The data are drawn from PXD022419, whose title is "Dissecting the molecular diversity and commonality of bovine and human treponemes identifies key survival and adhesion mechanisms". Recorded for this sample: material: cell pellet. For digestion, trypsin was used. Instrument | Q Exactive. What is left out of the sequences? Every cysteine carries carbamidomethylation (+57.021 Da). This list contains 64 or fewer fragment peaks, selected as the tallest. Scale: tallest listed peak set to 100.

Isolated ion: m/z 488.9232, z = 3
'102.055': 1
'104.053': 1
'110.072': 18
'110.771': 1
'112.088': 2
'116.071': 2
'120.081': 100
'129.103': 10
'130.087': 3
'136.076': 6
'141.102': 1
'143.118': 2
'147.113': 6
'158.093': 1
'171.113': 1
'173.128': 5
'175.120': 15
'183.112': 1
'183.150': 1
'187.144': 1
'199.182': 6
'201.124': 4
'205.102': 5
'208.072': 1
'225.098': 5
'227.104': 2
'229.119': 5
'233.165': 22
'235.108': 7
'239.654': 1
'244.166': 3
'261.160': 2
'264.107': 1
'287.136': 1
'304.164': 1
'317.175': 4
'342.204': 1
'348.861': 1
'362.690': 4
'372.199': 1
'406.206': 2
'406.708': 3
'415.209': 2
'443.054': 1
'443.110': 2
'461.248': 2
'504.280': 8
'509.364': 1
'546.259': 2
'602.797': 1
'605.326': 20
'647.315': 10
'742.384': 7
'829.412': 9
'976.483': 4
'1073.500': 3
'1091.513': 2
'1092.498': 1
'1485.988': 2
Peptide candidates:
1) FLIDFSHTSIER, 99%
Elemental formula: C67H101N17O20; Monoisotopic mass: 1463.7409 Da; Precursor mass error: +4.7 ppm; Backbone bonds with an ion: 9 of 11; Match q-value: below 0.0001; Residues the ladder does not order: F1-L2, S9-I10
Peak annotations: 175.120 y1; 304.164 y2; 504.280 y4; 605.326 y5; 742.384 y6; 829.412 y7; 415.209 y7²⁺; 976.483 y8; 1091.513 y9; 546.259 y9²⁺; 602.797 y10²⁺; 261.160 b2; 158.093 y1-NH3; 287.136 y2-NH3; 362.690 y6-H2O²⁺; 406.206 y7-H2O²⁺; 1073.500 y9-H2O; 233.165 a2; 173.128 internal SI-CO; 183.112 internal SI-H2O; 201.124 internal SI; 225.098 internal SH; 229.119 internal ID; 235.108 internal FS; 342.204 internal LID; 102.055 E immonium; 110.072 H immonium; 112.088 R-NH3 immonium; 120.081 F immonium